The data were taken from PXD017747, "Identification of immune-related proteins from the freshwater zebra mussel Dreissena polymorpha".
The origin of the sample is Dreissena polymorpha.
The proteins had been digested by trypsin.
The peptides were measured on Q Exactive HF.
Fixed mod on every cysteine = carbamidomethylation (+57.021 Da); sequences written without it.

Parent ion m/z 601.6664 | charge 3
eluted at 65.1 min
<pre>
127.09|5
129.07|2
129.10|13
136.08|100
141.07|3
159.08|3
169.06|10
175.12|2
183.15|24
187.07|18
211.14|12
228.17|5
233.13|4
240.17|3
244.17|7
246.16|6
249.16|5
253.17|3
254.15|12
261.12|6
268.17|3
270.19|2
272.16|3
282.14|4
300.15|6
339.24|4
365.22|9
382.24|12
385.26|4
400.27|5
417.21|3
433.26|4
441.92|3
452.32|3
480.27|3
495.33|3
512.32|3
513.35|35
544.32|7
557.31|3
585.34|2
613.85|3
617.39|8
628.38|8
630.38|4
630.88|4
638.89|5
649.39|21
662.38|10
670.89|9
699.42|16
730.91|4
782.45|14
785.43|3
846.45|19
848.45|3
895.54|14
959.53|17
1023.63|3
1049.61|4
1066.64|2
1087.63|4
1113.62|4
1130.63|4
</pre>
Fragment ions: y1-H2O 129.10; Imm-Y 136.08; a2 159.08; b2-H2O 169.06; internal PI-CO 183.15; b2 187.07; internal PI 211.14; internal YP-CO 233.13; y2 244.17; internal YP 261.12; internal LR 270.19; a3 272.16; b3-H2O 282.14; b3 300.15; internal PIK(+43.01) 382.24; y3 400.27; y8 2+ 480.27; internal PIK(+43.01)I 495.33; y4 513.35; y9-NH3 2+ 557.31; y10-NH3 2+ 613.85; y5 628.38; y11-CH4SO 2+ 638.89; y11-NH3 2+ 662.38; y11 2+ 670.89; y6 699.42; y7-CH4SO 782.45; y7 846.45; y8-CH4SO 895.54; y8 959.53; y9-CH4SO 1066.64; y9-NH3 1113.62; y9 1130.63
Rank 1: EGIYPIK(+43.01)IM(+15.99)ADLRPK
Match probability: 0.45